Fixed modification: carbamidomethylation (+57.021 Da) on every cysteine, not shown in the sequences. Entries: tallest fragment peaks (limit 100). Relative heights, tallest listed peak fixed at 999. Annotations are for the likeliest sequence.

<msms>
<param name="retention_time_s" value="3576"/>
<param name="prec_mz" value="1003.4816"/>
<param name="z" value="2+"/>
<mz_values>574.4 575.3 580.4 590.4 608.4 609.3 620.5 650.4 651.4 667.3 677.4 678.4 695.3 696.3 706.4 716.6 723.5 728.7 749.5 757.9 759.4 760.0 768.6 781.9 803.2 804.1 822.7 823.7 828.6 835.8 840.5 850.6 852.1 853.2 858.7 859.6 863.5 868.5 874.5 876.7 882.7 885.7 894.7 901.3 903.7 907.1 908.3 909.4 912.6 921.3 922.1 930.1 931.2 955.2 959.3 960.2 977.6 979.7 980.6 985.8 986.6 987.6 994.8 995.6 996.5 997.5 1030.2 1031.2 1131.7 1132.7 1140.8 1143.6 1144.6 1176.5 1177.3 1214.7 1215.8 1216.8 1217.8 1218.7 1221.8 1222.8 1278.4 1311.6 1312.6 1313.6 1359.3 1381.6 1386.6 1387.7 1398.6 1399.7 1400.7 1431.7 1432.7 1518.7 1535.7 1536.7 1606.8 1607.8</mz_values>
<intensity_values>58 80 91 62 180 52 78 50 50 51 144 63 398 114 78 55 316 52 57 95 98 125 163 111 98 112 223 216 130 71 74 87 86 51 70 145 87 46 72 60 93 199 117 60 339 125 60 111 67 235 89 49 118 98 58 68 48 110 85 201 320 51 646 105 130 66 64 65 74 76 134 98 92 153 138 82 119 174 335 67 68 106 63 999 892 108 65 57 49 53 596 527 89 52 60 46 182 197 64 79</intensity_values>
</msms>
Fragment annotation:
* 580.4 = a6
* 590.4 = b6-H2O
* 608.4 = b6
* 609.3 = b6 isotope
* 620.5 = y5
* 667.3 = a7
* 677.4 = b7-H2O
* 695.3 = b7
* 696.3 = b7 isotope
* 749.5 = y6
* 768.6 = y13++
* 804.1 = y14++
* 863.5 = b9
* 903.7 = y16++
* 909.4 = y7
* 994.8 = precursor-H2O++
* 996.5 = y8
* 997.5 = y8 isotope
* 1143.6 = y9
* 1214.7 = y10
* 1311.6 = y11
* 1312.6 = y11 isotope
* 1381.6 = y12-NH3
* 1386.6 = b13
* 1387.7 = b13 isotope
* 1398.6 = y12
* 1399.7 = y12 isotope
* 1518.7 = y13-NH3
* 1535.7 = y13
* 1536.7 = y13 isotope
* 1606.8 = y14
* 1607.8 = y14 isotope
First choice: SIAQAHSPAFSCEQVRAF (confidence 99%)
Calculated mass: 2004.9476 Da
Intensity explained: 49%
Bond coverage: 11 of 17
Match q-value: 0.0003
Source protein: Monocyte differentiation antigen CD14 (CD14, P08571)
Neutral mass: 2004.949 Da
Residues the ladder does not order: S1-I2, A3-Q4, Q14-F18

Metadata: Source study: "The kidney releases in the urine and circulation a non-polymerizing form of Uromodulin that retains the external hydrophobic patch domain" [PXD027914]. Organism of origin: Homo sapiens. Experimental condition: method: Orbitrap Fusion Lumos, chymotrypsin digest, CID. The protease here was chymotrypsin. The fragmentation method was CID. Fragments were measured at unit resolution, so match them within 0.5 m/z.